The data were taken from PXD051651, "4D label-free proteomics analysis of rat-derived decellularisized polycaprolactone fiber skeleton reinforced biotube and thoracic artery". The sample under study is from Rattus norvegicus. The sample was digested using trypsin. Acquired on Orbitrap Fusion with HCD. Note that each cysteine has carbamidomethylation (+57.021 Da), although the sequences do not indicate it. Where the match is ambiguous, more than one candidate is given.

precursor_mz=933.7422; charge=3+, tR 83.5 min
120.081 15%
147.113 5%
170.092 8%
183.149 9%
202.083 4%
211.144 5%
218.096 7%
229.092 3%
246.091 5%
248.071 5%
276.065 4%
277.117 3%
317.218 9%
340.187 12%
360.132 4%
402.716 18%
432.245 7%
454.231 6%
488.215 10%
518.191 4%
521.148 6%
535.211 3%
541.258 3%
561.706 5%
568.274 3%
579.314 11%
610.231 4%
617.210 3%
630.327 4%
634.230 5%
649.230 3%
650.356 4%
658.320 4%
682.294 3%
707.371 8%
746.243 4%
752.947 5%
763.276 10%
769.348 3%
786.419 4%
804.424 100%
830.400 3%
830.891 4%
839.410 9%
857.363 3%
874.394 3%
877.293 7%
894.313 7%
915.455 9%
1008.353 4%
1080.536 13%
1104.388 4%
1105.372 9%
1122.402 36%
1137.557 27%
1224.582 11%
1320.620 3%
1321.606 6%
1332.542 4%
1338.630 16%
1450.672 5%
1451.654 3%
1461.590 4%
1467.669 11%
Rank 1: NMN(deam)CIEMGGNPLENSGFEPGAFDGLK
Assignment confidence: 0.95
Competing matches: none
PTMs: deamidation on N3
Calculated monoisotopic mass: 2798.1986 Da
Bonds covered: 19 of 25
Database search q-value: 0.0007
Protein: Biglycan (Bgn, P47853)
Residues: 185-210
Species: Rattus norvegicus
Neutral mass: 2798.205 Da
Order taken from the database: N1-M2, N3-C4, P11-L12, F17-E18, G24-L25
Ions assigned:
120.081 15% "imm. F"
147.113 5% "y1"
170.092 8% "?"
183.149 9% "int. PL-CO"
202.083 4% "int. NS"
211.144 5% "int. PL"
218.096 7% "a2"
229.092 3% "int. GGN"
246.091 5% "b2"
248.071 5% "int. N(deam)C-CO"
276.065 4% "int. N(deam)C"
277.117 3% "int. FE"
317.218 9% "y3"
340.187 12% "int. PLE"
360.132 4% "int. MGGN"
402.716 18% "y8++"
432.245 7% "y4"
454.231 6% "int. NPLE"
488.215 10% "int. PGAFD"
518.191 4% "int. N(deam)CIE"
521.148 6% "b4"
535.211 3% "?"
541.258 3% "int. PLENS"
561.706 5% "?"
568.274 3% "?"
579.314 11% "y5"
610.231 4% "?"
617.210 3% "b5-NH3"
630.327 4% "?"
634.230 5% "b5"
649.230 3% "?"
650.356 4% "y6"
658.320 4% "?"
682.294 3% "?"
707.371 8% "y7"
746.243 4% "b6-NH3"
752.947 5% "?"
763.276 10% "b6"
769.348 3% "?"
786.419 4% "y8-H2O"
804.424 100% "y8"
830.400 3% "y16-H2O++"
830.891 4% "y16-NH3++"
839.410 9% "y16++"
857.363 3% "?"
874.394 3% "?"
877.293 7% "b7-NH3"
894.313 7% "b7"
915.455 9% "y9-H2O"
1008.353 4% "b9"
1080.536 13% "y10"
1104.388 4% "b10-H2O"
1105.372 9% "b10-NH3"
1122.402 36% "b10"
1137.557 27% "y11"
1224.582 11% "y12"
1320.620 3% "y13-H2O"
1321.606 6% "y13-NH3"
1332.542 4% "b12"
1338.630 16% "y13"
1450.672 5% "?"
1451.654 3% "?"
1461.590 4% "b13"
1467.669 11% "y14"